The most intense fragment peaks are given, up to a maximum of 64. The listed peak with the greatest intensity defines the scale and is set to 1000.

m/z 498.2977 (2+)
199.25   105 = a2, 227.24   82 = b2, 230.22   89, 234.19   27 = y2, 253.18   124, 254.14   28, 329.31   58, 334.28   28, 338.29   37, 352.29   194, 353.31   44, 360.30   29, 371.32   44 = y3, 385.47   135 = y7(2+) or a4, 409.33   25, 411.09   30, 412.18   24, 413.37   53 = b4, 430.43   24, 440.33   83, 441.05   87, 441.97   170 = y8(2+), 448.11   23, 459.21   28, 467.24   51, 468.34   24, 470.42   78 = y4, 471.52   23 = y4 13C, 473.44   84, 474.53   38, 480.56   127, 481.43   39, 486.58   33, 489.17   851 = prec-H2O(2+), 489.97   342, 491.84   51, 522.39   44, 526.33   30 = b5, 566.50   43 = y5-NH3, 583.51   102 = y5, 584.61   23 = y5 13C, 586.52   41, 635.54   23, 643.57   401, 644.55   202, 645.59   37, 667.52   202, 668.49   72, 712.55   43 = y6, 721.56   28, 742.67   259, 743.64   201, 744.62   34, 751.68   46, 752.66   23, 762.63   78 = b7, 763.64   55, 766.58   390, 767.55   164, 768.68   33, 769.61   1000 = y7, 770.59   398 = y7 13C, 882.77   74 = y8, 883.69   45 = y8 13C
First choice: ILGEIVHSK, probability 0.99
Elemental formula: C45H78N12O13
Calculated mass: 994.5811 Da
Precursor mass error: -0.3 ppm
Protein: alpha,alpha-trehalose-phosphate synthase (UDP-forming) (TPS2, D8T2E5)
Protein's organism: Selaginella moellendorffii
Neutral mass: 994.581 Da
Order taken from the database: S8-K9

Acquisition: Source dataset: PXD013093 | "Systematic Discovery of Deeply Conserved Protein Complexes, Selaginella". Material from Selaginella moellendorffii was analysed. Enzymatic digestion was performed using trypsin. Instrument: Orbitrap Fusion Lumos. Fragment tolerance: 0.5 m/z.